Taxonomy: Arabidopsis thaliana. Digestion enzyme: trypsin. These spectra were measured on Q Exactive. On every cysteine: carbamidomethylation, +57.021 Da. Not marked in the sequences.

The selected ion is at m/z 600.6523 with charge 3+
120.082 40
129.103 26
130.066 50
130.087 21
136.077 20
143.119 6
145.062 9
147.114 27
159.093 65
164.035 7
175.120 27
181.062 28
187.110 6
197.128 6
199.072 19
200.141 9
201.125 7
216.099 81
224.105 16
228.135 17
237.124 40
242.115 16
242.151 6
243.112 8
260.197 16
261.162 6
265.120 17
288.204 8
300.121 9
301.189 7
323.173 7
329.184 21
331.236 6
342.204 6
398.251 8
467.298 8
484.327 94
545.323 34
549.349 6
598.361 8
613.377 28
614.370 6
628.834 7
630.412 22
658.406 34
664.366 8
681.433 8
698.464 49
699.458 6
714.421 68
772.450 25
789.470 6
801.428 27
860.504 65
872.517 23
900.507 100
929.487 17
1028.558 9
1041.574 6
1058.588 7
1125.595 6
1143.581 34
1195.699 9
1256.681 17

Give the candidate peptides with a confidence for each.
  SQSGALLDVQHDFAALK, 99%

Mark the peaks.
147.114 (y(1)); 260.197 (y(2)); 331.236 (y(3)); 549.349 (y(5)); 664.366 (y(6)); 801.428 (y(7)); 929.487 (y(8)); 1028.558 (y(9)); 1143.581 (y(10)); 1256.681 (y(11)); 628.834 (y(11)++); 216.099 (b(2)); 129.103 (y(1)-H2O); 130.087 (y(1)-NH3); 199.072 (b(2)-NH3); 242.151 (internal-GAL); 329.184 (internal-SGAL); 342.204 (internal-LLD); 120.082 (imm. F)

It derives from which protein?
Threonine synthase 2, chloroplastic (TS2, Q9SSP5), residues 96 to 112; number of other genes with the same peptide: 1.